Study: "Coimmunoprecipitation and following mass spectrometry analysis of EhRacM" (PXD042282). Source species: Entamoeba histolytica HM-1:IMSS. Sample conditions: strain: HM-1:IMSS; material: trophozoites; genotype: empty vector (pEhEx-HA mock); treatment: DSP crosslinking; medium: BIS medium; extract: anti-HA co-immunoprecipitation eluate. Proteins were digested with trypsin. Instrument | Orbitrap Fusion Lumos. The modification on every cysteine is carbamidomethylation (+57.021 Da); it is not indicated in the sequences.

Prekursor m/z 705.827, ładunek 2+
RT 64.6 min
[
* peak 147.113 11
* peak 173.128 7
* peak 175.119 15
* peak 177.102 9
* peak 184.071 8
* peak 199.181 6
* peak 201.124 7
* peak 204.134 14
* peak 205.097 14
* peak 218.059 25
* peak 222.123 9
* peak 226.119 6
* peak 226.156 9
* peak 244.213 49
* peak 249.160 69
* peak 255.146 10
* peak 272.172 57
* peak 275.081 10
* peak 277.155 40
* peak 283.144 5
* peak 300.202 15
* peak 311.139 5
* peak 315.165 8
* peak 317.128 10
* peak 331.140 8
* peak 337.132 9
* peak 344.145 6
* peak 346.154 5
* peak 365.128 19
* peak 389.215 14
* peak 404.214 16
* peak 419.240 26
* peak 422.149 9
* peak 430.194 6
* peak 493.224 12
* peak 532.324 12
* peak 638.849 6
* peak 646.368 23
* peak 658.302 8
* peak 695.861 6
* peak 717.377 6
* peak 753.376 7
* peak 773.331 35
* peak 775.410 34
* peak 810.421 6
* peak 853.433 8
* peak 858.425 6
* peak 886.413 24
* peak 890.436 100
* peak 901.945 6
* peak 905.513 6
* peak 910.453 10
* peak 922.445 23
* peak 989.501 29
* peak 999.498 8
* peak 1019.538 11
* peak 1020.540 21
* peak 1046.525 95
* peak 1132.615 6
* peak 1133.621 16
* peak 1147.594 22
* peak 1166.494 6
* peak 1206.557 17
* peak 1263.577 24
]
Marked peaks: y1 +R 175.119; y2 +P 272.172; y3 +F 419.240; y4 +L 532.324; y5 +N 646.368; y6 +E 775.410; y7 +D 890.436; y8 +V 989.501; y9 +G 1046.525; y10 +C 1206.557; y11 +G 1263.577; b2 +FG 205.097; b3 +C 365.128; b4 +G 422.149; y2-NH3 255.146; a2 177.102; a3 337.132; internal GC 218.059; internal GCG 275.081; internal CGV 317.128; internal VDE 344.145
Ranking: {"FGCGVDENLFPR": "firm, 99%"}
Elemental formula: C62H91N17O19S
Calculated mass: 1409.6398 Da
Explained intensity: 49%
Cleavages seen: 11 of 11
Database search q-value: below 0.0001
Source protein: Uncharacterized protein (EHI_164800, C4M1X3)
Location: 58-69
Protein's organism: Entamoeba histolytica
Observed mass: 1409.639 Da
Residues whose order the peaks leave open: none